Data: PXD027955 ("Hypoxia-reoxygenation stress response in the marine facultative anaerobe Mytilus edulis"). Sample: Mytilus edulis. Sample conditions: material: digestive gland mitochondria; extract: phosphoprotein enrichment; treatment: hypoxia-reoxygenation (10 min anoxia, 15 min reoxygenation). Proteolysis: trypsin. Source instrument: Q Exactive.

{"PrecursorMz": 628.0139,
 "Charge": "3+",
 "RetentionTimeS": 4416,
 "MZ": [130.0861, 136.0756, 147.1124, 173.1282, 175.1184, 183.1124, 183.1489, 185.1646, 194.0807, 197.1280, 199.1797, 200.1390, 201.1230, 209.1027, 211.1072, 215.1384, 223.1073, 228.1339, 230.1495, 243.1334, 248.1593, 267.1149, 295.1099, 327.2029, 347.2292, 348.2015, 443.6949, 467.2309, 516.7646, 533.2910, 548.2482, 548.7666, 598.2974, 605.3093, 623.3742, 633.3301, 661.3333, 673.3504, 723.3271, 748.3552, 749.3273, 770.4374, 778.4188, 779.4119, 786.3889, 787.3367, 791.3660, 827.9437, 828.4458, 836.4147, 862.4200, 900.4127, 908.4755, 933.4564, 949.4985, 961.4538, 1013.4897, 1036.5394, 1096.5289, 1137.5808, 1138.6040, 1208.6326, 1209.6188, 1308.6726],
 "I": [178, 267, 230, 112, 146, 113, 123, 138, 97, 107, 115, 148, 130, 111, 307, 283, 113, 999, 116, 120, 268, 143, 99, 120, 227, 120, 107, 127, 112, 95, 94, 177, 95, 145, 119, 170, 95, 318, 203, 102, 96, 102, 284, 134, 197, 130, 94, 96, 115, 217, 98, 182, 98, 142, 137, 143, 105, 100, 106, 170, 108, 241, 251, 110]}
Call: VQVPLHATEHFYIVTK
ID confidence: 99%
Lower-ranked matches: none
Modifications: none | Calculated monoisotopic mass: 1881.0149 Da | Matched intensity: 49% | Cleavages seen: 11 of 15 | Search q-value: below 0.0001 | Species: Mytilus edulis | Order not shown by the fragments: V1-Q2, P4-L5, E9-H10, Y12-I13
Fragment matches: 147.11 = y1; 248.16 = y2; 347.23 = y3; 623.37 = y5; 770.44 = y6; 1036.54 = y8; 1137.58 = y9; 1208.63 = y10; 673.35 = y11(2+); 778.42 = y13(2+); 827.94 = y14(2+); 228.13 = b2; 327.20 = b3; 130.09 = y1-17; 230.15 = y2-18; 211.11 = b2-17; 200.14 = a2; 173.13 = int(VT-28); 183.11 = int(VT-18); 197.13 = int(VP); 201.12 = int(VT); 209.10 = int(HA); 348.20 = int(PLH); 136.08 = Y immonium; 828.45 = y14(2+) M+1